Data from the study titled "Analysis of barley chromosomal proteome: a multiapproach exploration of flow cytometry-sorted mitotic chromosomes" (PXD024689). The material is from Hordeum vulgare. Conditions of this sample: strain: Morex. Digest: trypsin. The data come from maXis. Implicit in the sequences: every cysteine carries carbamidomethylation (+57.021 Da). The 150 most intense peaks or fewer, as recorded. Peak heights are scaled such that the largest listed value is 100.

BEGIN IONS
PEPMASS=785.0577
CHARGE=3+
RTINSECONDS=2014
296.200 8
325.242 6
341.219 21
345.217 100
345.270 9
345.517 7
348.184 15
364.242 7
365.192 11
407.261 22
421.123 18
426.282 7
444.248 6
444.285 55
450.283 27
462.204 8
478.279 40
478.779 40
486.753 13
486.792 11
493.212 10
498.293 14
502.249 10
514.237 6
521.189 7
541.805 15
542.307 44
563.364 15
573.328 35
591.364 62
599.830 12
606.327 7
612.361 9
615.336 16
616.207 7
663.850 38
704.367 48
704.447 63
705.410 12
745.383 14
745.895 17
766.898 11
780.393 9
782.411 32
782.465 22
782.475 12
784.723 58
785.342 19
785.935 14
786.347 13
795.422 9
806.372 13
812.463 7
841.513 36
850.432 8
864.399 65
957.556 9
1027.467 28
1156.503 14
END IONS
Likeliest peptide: ILNHLIHNQNEYCMEVTPK
ID confidence: 99%
Modified residues: only the fixed ones | Calculated mass: 2352.1355 Da | Precursor error: +6.7 ppm | Matched intensity: 57% | Observed mass: 2352.151 Da | Residues whose order the peaks leave open: I1-N3, N8-Q9, T17-K19
Interpreted peaks:
345.217: y3
444.285: y4
573.328: y5
704.367: y6
864.399: y7
1027.467: y8
514.237: y8(2+)
1156.503: y9
341.219: b3
478.279: b4
591.364: b5
704.447: b6
841.513: b7
542.307: b9(2+)
663.850: b11(2+)
745.383: b12(2+)
450.283: a4
365.192: LNH internal
421.123: CME internal